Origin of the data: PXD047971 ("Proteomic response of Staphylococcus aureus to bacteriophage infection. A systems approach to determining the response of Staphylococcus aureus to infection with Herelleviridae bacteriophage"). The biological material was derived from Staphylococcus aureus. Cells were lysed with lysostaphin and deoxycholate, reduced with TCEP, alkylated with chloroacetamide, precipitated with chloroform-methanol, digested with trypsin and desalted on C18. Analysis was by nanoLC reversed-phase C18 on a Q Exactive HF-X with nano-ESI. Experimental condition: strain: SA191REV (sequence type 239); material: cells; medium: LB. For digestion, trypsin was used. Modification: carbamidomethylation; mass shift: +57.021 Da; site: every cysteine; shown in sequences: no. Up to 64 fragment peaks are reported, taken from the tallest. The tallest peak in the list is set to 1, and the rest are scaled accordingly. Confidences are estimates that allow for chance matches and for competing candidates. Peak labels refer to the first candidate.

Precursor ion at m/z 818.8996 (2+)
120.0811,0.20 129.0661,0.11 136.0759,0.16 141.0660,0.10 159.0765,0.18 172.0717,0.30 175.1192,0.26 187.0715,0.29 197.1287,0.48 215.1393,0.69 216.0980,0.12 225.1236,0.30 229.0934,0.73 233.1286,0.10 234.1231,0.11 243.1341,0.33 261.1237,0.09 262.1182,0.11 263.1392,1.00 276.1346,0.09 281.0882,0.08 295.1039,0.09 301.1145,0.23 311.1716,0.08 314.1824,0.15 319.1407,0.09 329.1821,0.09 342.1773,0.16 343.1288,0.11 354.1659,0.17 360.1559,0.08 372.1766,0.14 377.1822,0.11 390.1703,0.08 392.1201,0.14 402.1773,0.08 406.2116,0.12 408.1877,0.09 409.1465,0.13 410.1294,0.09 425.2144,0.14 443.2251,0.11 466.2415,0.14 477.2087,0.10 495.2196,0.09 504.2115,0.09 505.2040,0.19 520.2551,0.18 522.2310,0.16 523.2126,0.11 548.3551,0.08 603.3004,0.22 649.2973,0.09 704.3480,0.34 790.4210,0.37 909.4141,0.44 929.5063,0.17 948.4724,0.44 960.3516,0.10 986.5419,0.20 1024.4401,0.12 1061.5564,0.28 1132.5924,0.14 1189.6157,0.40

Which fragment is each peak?
120.08 immonium F, 136.08 immonium Y, 159.08 a2, 175.12 y1, 187.07 b2, 276.13 FGA internal, 301.11 b3, 319.14 NFG internal, 402.18 THY internal, 466.24 y3, 477.21 a5, 505.20 b5, 603.30 y4, 704.35 y5, 948.47 y7, 1061.56 y8, 1132.59 y9, 1189.62 y10

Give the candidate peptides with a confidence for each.
GENFGALMITHYQR (0.99)
Apparently also in the isolation window: EIELEDPYENMGAK (2+), giving 243.13 b2, 372.18 b3, 406.21 y4, 520.26 y5, 649.30 y6, 909.41 y8, 1024.44 y9